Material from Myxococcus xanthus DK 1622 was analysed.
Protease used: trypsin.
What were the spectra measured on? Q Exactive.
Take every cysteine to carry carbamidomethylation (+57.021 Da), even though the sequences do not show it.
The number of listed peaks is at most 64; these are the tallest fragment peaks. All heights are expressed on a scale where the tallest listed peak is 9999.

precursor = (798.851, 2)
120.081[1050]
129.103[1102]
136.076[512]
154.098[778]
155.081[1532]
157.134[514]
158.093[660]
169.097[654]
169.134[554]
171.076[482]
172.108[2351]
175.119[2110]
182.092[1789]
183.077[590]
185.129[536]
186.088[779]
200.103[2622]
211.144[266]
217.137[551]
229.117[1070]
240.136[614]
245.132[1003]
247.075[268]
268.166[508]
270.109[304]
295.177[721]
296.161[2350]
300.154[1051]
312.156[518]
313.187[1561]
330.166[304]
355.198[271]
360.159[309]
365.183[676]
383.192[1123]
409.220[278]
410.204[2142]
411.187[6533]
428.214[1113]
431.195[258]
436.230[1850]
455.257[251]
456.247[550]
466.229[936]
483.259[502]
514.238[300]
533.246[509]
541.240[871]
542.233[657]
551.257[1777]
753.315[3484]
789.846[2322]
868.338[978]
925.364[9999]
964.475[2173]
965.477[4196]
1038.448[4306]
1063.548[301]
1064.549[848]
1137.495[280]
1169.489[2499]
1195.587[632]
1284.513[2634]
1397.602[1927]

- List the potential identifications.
  QALDMLGDSDDFNR (99%)

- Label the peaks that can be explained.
  175.119 y1+, 436.230 y3+, 551.257 y4+, 753.315 y6+, 868.338 y7+, 925.364 y8+, 1038.448 y9+, 1169.489 y10+, 1284.513 y11+, 1397.602 y12+, 200.103 b2+, 313.187 b3+, 428.214 b4+, 158.093 y1-NH3+, 533.246 y4-H2O+, 182.092 b2-H2O+, 183.077 b2-NH3+, 295.177 b3-H2O+, 296.161 b3-NH3+, 410.204 b4-H2O+, 411.187 b4-NH3+, 541.240 b5-H2O+, 542.233 b5-NH3+, 172.108 a2+, 789.846 parent-H2O++, 157.134 int. AL-CO, 185.129 int. AL, 217.137 int. ML-CO, 229.117 int. LD, 245.132 int. ML, 247.075 int. DM, 300.154 int. ALD, 360.159 int. LDM, 431.195 int. ALDM, 120.081 F immonium